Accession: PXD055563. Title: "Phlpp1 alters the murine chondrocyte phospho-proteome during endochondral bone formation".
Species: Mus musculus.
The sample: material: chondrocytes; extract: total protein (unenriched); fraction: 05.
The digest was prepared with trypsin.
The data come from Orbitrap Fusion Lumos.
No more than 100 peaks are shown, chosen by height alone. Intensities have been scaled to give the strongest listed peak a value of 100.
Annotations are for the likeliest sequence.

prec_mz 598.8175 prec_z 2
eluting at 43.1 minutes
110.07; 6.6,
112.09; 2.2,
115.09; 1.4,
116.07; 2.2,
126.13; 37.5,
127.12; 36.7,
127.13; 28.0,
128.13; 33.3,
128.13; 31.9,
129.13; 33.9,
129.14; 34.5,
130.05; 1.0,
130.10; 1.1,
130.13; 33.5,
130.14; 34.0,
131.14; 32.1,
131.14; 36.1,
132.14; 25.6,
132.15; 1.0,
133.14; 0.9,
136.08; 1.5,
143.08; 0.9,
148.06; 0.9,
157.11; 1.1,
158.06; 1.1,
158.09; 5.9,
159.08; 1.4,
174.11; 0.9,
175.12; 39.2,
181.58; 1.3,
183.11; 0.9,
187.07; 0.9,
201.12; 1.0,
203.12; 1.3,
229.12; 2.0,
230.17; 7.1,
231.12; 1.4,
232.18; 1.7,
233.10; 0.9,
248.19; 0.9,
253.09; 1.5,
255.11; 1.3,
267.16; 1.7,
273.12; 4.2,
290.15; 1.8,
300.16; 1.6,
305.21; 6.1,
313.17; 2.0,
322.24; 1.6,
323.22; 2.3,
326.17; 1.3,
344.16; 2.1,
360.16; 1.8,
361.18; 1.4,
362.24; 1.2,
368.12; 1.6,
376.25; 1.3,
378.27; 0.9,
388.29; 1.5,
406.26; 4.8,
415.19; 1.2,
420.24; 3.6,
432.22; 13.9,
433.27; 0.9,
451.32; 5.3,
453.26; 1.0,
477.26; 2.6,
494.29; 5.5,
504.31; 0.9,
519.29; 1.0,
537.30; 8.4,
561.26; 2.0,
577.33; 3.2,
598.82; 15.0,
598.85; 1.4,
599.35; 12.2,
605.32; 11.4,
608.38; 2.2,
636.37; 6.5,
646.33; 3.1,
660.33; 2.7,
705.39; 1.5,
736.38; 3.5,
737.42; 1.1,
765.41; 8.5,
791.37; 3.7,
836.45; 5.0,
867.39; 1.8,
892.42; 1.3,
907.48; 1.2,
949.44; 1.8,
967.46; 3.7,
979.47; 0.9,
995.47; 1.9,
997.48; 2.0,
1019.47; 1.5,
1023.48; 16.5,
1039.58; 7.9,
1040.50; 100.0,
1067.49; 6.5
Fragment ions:
175.12,y1 +R
290.15,y2 +D
361.18,y3 +A
432.22,y4 +A
561.26,y5 +E
660.33,y6 +V
791.37,y7 +M
406.26,b1 +[TMTpro]-T
537.30,b2 +M
636.37,b3 +V
765.41,b4 +E
836.45,b5 +A
907.48,b6 +A
157.11,y1-H2O
158.09,y1-NH3
273.12,y2-NH3
344.16,y3-NH3
415.19,y4-NH3
519.29,b2-H2O
378.27,a1
608.38,a3
737.42,a4
598.82,parent++
300.16,VEA internal
360.16,MVE internal
112.09,Imm-R-NH3
305.21,whole tag
126.13,reporter ion
127.12,reporter ion
127.13,reporter ion
128.13,reporter ion
128.13,reporter ion
129.13,reporter ion
129.14,reporter ion
130.13,reporter ion
130.14,reporter ion
131.14,reporter ion
131.14,reporter ion
132.14,reporter ion
132.15,reporter ion
133.14,reporter ion
Best match: [TMTpro]-TMVEAADR
Match probability: 99%
PTMs: a TMTpro tag on the N-terminus; Mass error: +1.1 ppm; Intensity explained: 68%; Bond coverage: 7 of 7; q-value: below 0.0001; Precursor neutral mass: 1195.620 Da; Residues whose order the peaks leave open: none